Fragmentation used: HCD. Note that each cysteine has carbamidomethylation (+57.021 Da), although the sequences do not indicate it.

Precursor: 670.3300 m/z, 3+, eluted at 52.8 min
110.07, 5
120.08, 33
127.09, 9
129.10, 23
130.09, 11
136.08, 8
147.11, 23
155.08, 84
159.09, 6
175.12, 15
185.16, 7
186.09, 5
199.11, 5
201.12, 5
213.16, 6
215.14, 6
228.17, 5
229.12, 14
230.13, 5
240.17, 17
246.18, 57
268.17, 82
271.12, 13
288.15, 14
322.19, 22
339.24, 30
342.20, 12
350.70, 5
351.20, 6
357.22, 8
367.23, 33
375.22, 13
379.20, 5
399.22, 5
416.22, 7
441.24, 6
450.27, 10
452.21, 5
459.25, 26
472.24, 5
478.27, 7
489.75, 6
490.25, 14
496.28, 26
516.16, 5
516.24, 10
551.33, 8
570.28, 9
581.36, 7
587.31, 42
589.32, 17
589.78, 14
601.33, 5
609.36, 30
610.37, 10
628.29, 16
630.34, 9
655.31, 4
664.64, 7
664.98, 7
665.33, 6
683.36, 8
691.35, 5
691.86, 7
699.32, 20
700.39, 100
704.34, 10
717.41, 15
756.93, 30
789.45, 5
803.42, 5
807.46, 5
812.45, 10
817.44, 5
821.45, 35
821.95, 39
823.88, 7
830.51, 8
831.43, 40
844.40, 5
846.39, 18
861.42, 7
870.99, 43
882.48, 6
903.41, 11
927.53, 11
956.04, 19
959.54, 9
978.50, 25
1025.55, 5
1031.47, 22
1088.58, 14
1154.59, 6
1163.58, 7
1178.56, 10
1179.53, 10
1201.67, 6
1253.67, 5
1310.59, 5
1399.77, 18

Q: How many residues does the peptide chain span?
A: Its length is 16 residues.

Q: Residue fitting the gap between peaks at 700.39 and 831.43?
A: They sit 131.04 apart, and that matches methionine (M) (residue mass 131.04).

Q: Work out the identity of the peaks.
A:
m/z 110.07: imm. H
m/z 120.08: imm. F
m/z 175.12: y1
m/z 230.13: y3(2+)
m/z 271.12: b2-NH3
m/z 288.15: b2
m/z 322.19: y2
m/z 350.70: y5(2+)
m/z 416.22: y6(2+)
m/z 441.24: y3-H2O
m/z 452.21: b8(2+)
m/z 459.25: y3
m/z 489.75: y7(2+)
m/z 516.24: b9(2+)
m/z 570.28: y4-NH3
m/z 587.31: y4
m/z 589.78: b10(2+)
m/z 628.29: b5
m/z 683.36: y5-NH3
m/z 691.35: y11(2+)
m/z 691.86: y11(2+) 13C
m/z 699.32: b6
m/z 700.39: y5
m/z 831.43: y6
m/z 844.40: b14(2+)
m/z 846.39: b7
m/z 861.42: y14(2+)
m/z 903.41: b8
m/z 978.50: y7
m/z 1031.47: b9
m/z 1163.58: y9

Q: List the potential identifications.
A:
1. MRPQDAFGQFMLQHFR: 0.90

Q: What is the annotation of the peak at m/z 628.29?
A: The identity of the m/z 628.29 peak is b5: the first 5 residues (MRPQD), charge 1+.